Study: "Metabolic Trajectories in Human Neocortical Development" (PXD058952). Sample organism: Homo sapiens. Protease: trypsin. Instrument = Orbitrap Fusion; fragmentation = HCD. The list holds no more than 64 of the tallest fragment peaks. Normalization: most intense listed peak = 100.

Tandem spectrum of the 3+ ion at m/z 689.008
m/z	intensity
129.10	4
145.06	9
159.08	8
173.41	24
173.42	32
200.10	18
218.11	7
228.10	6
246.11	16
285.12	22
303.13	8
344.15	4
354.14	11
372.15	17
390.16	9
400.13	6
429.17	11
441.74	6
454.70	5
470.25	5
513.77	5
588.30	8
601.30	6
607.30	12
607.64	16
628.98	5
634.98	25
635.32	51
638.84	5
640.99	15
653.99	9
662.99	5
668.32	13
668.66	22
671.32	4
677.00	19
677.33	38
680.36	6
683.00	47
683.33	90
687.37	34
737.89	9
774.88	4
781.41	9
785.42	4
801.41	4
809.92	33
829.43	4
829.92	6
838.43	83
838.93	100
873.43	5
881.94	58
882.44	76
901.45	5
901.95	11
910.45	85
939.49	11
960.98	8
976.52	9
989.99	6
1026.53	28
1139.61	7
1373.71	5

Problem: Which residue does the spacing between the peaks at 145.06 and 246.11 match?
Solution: The residue matching the gap of 101.05 is threonine (T), residue mass 101.05.

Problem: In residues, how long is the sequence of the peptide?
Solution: Its length is 23 residues.

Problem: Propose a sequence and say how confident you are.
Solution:
  SGTGSGGSTPHISGPGPGRPSSK	0.99

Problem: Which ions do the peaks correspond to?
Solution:
y1-18	129.10
b2	145.06
GT internal	159.08
a3	218.11
b3-18	228.10
b3	246.11
b4-18	285.12
b4	303.13
b5-18	372.15
b5	390.16
b6-18	429.17
y9(2+)	441.74
b11-18(2+)	454.70
y10(2+)	470.25
y11(2+)	513.77
y20(3+)	607.30
y20(3+) M+1	607.64
y13(2+)	638.84
y21(3+)	640.99
prec-18(3+)	683.00
prec-17(3+)	683.33
y14(2+)	687.37
y15(2+)	737.89
y16(2+)	781.41
y8	785.42
y17-17(2+)	801.41
y17(2+)	809.92
y18-18(2+)	829.43
y18-17(2+)	829.92
y18(2+)	838.43
y18(2+) M+1	838.93
y19-17(2+)	873.43
y19(2+)	881.94
y19(2+) M+1	882.44
y20-18(2+)	901.45
y20-18(2+) M+1	901.95
y20(2+)	910.45
y10	939.49
y21(2+)	960.98
y11	1026.53
y12	1139.61
y14	1373.71